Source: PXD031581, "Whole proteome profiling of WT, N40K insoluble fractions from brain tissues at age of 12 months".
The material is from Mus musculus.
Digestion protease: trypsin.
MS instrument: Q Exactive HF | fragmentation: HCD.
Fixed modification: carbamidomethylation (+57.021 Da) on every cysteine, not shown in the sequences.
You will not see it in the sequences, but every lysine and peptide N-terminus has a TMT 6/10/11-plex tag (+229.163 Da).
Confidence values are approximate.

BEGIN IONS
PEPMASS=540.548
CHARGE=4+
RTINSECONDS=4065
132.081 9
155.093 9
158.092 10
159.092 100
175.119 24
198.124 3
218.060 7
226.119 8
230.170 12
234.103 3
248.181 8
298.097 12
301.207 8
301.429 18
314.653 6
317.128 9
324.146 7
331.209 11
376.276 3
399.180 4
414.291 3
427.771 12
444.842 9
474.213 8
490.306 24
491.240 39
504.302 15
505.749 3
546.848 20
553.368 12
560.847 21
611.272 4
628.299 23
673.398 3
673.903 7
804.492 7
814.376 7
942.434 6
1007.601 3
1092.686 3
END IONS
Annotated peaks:
- 175.12: y1 +R
- 331.21: y3 +GV
- 491.24: y4 +C
- 628.30: y5 +H
- 314.65: y5(2+)
- 814.38: y6 +W
- 942.43: y7 +Q
- 301.21: b1 +A
- 414.29: b2 +L
- 1007.60: b7
- 504.30: b7(2+)
- 560.85: b8(2+) +L
- 673.40: b10(2+) +PQ
- 158.09: y1-17
- 474.21: y4-17
- 611.27: y5-17
- 399.18: y6-17(2+)
- 553.37: b3-17
- 804.49: b6-17
- 198.12: internal PQ-28
- 218.06: internal CG
- 226.12: internal PQ
- 298.10: internal HC
- 317.13: internal CGV
- 324.15: internal WH
- 159.09: W immonium
- 230.17: cleaved tag
Match: ALRPPGWLPQWHCGVR
ID confidence: 0.99
Modified residues: only the fixed ones; Chemical formula: C97[13C]4H152N29[15N]O21S; Calculated monoisotopic mass: 2158.1574 Da; Matched intensity: 74%; Backbone bonds with an ion: 10 of 15; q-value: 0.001; Protein match: Glycylpeptide N-tetradecanoyltransferase 1 (Nmt1, O70310); Organism: Mus musculus; Precursor neutral mass: 2158.163 Da; Residues the ladder does not order: R3-W7, G14-V15